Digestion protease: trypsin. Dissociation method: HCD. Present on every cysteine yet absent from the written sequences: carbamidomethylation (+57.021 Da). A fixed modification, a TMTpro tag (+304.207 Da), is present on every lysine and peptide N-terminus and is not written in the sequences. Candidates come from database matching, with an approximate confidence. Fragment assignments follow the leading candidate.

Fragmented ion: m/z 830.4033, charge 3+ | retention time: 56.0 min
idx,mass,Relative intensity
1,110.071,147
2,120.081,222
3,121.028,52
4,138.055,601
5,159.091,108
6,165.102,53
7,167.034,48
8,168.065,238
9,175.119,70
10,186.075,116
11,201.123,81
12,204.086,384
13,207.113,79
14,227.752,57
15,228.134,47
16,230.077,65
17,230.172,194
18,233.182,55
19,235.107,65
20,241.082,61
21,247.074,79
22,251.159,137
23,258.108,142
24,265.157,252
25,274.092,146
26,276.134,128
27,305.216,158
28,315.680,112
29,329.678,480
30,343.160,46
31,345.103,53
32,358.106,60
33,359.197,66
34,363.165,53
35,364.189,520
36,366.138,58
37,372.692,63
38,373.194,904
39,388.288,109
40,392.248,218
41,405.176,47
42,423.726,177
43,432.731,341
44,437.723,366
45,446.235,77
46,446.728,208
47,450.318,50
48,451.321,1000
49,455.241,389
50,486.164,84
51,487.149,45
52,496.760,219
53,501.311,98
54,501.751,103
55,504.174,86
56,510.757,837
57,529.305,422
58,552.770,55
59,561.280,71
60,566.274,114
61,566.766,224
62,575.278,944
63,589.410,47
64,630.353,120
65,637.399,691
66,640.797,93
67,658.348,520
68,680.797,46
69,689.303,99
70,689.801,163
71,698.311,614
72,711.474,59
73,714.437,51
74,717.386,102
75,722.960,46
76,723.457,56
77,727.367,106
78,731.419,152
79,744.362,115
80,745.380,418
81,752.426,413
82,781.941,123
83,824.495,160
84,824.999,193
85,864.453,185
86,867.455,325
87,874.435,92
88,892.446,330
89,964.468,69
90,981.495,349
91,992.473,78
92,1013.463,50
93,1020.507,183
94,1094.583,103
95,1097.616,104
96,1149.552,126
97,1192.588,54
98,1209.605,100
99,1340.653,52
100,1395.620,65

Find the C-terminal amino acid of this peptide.
Lysine, K.

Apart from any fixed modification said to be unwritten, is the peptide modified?
No, none.

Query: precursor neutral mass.
Using (m/z − 1.00728) × 3, the mass is 2488.188 Da.

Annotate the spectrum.
110.07 is immonium H; 120.08 is immonium F; 159.09 is immonium W; 207.11 is internal SF-CO; 228.13 is internal LN; 230.08 is internal ND; 235.11 is internal SF; 247.07 is internal MD; 258.11 is internal QE; 265.16 is b2++; 276.13 is internal FQ; 305.22 is tag ion; 329.68 is b3++; 343.16 is internal DLN; 345.10 is internal NDD; 363.17 is internal SFQ; 364.19 is b4-H2O++; 373.19 is b4++; 392.25 is b1; 405.18 is internal FQE; 437.72 is b5-H2O++; 446.73 is b5++; 451.32 is y1; 501.31 is a2; 501.75 is b6-H2O++; 504.17 is internal QEMD; 510.76 is b6++; 529.31 is b2; 566.27 is b7-H2O++; 566.77 is b7-NH3++; 575.28 is b7++; 630.35 is a3; 637.40 is y2; 640.80 is b8++; 658.35 is b3; 689.30 is b9-H2O++; 689.80 is b9-NH3++; 698.31 is b9++; 717.39 is a4; 727.37 is b4-H2O; 745.38 is b4; 752.43 is y3; 864.45 is a5; 867.46 is y4; 874.44 is b5-H2O; 892.45 is b5; 964.47 is y5-NH3; 981.50 is y5; 1020.51 is b6; 1094.58 is y6; 1149.55 is b7; 1192.59 is y7-NH3; 1209.61 is y7; 1340.65 is y8; 1395.62 is b9

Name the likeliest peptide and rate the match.
SHESFQEMDLNDDWK
How sure: almost certain